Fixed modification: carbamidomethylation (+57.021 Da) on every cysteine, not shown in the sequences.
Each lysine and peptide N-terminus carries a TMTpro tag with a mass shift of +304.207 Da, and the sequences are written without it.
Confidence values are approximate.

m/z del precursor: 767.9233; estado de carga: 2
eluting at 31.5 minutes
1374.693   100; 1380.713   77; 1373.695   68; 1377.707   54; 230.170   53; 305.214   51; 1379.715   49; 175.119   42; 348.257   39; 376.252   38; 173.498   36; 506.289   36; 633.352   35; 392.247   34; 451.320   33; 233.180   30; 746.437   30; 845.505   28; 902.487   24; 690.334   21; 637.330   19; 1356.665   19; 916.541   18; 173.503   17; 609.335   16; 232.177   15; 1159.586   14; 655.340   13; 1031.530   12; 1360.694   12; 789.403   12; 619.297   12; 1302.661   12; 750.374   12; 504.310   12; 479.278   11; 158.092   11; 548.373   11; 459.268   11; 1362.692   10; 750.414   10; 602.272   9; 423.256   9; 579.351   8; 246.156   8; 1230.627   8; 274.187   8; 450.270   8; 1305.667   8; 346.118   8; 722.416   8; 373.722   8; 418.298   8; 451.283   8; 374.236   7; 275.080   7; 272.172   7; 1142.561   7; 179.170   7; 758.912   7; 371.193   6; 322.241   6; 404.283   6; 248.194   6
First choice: AQELVACGQVR [very high]
Chemical formula: C58[13C]7H112N18[15N]2O20S
Calculated monoisotopic mass: 1533.8258 Da
Explained peaks:
whole tag	305.214
y1+	175.119
a1+	348.257
b1+	376.252
b3+	633.352
b4+	746.437
b5+	845.505
y8+	902.487
y6+	690.334
b6+	916.541
y10+	1159.586
y9+	1031.530
y7+	789.403
y5+	619.297
b2+	504.310
y1-NH3+	158.092
y4+	459.268
y5-NH3+	602.272
y2+	274.187
internal CGQ	346.118
y10-NH3+	1142.561
prec-H2O++	758.912
internal QEL	371.193

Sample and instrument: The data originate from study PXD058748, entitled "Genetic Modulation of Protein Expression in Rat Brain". The sample under study is from Rattus norvegicus. Experimental condition: material: whole brain. The enzyme used for digestion was trypsin. Note that the data were acquired on Orbitrap Fusion with HCD fragmentation.